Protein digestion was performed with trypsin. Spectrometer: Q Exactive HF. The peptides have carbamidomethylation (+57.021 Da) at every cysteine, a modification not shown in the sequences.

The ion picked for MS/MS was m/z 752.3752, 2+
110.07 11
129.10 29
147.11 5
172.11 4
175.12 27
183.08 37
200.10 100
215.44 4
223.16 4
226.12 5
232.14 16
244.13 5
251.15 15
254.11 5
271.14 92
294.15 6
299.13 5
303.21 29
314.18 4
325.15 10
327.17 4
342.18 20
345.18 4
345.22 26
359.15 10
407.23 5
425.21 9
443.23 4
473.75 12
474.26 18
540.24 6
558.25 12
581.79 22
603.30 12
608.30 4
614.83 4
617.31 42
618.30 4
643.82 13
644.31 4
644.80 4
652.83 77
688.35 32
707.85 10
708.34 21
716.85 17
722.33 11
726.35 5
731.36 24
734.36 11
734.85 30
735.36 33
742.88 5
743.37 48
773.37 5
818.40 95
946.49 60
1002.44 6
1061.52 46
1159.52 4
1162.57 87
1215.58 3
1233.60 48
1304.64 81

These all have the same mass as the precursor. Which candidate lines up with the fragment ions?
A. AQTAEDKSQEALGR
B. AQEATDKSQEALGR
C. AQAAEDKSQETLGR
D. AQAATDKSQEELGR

Answer: D
Matching b and y ions: 8 for A, 8 for B, 14 for C and 24 for D.

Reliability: very high, 99%
Peak annotations: a2+ = 172.11, y1+ = 175.12, b2-NH3+ = 183.08, b2+ = 200.10, y2+ = 232.14, internal DK = 244.13, b3-NH3+ = 254.11, b3+ = 271.14, a4+ = 314.18, b4-NH3+ = 325.15, b4+ = 342.18, y3+ = 345.22, internal AATD = 359.15, b5-H2O+ = 425.21, b5+ = 443.23, y8++ = 473.75, y4+ = 474.26, b6-H2O+ = 540.24, b6+ = 558.25, y10++ = 581.79, y5+ = 603.30, y11-H2O++ = 608.30, y11++ = 617.31, y12-H2O++ = 643.82, y12-NH3++ = 644.31, y12++ = 652.83, y13-H2O++ = 707.85, y13-NH3++ = 708.34, y13++ = 716.85, y6+ = 731.36, parent-H2O++ = 743.37, b8+ = 773.37, y7+ = 818.40, y8+ = 946.49, y9+ = 1061.52, b11+ = 1159.52, y10+ = 1162.57, y11-H2O+ = 1215.58, y11+ = 1233.60, y12+ = 1304.64